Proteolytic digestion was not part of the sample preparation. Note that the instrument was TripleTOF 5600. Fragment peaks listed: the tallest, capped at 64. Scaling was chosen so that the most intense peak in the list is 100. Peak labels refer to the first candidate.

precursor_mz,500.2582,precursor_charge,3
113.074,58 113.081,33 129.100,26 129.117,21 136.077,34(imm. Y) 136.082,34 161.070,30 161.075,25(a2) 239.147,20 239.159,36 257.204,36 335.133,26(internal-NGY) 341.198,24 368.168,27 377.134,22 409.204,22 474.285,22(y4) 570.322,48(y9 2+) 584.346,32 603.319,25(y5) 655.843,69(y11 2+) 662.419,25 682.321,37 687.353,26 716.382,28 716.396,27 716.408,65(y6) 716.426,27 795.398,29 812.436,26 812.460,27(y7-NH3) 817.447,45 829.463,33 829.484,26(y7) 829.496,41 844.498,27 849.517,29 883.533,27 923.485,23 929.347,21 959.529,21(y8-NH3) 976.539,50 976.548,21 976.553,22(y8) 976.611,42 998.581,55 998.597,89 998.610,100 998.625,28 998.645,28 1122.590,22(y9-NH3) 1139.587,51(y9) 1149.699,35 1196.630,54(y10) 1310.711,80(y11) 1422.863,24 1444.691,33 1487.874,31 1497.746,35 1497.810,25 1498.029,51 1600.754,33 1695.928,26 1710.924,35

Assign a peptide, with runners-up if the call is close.
GMNGYFLIERGKN
Reliability: confident, 99%
Close rivals: none close

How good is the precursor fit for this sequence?
Calculated m/z 500.2539 implies an error of +8.6 ppm.

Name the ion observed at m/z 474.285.
For m/z 474.285, the assignment is y4: the last 4 residues (RGKN), charge 1+.

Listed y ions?
y4, y5, y6, y7, y8, y9, y10 and y11.

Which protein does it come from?
Pro-cathepsin H (CTSH, P09668), residues 308 to 320.